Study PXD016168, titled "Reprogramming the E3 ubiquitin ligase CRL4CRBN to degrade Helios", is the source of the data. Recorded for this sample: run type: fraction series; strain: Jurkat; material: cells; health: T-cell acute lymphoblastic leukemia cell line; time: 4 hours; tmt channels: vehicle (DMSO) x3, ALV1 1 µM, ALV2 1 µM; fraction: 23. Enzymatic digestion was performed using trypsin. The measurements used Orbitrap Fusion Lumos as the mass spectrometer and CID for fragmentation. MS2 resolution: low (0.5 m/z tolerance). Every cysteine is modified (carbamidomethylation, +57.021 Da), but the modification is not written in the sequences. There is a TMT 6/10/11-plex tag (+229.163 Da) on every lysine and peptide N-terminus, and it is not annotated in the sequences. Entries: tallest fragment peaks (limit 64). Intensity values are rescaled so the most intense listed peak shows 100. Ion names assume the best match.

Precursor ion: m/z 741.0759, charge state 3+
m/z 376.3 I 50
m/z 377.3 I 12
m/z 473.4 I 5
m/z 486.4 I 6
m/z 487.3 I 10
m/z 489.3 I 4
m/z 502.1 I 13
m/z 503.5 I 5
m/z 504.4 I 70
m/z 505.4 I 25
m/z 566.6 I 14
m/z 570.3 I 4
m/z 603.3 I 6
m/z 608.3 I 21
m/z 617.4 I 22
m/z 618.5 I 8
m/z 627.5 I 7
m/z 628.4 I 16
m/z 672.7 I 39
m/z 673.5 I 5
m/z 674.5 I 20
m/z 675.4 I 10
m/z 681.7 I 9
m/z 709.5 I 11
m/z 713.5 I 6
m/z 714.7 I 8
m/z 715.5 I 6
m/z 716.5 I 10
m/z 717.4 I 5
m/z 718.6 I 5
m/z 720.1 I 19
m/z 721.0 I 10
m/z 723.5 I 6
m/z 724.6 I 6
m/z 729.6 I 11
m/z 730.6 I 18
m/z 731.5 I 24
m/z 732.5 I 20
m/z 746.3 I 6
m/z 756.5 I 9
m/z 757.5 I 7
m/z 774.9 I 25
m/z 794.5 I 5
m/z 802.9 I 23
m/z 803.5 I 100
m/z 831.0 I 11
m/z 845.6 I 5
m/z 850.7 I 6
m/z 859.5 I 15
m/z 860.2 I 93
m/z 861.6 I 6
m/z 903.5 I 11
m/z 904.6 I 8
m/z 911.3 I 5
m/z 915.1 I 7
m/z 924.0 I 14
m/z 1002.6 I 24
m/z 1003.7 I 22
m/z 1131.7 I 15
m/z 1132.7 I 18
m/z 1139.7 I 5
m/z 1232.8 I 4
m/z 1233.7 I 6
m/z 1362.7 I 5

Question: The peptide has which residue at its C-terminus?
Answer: Residue: lysine (K).

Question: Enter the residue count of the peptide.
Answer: Number of residues: 16.

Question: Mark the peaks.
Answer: 376.3 [y1] | 504.4 [y2] | 617.4 [y3] | 674.5 [y4] | 731.5 [y5] | 627.5 [b4] | 756.5 [b5] | 903.5 [b6] | 1002.6 [b7] | 1131.7 [b8] | 566.6 [b8 2+] | 1232.8 [b9] | 681.7 [b10 2+] | 774.9 [b12 2+] | 802.9 [b13 2+] | 859.5 [b14 2+] | 487.3 [y2-NH3] | 713.5 [y5-H2O] | 845.6 [y13-H2O 2+] | 672.7 [b10-H2O 2+] | 377.3 [y1 iso1] | 505.4 [y2 iso1] | 618.5 [y3 iso1] | 675.4 [y4 iso1] | 904.6 [b6 iso1]

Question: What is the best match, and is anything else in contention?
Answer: LGNIEFVETEEGGLQK
Confidence in the match: almost certain, 99%

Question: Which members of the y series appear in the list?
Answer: y1, y2, y3, y4 and y5.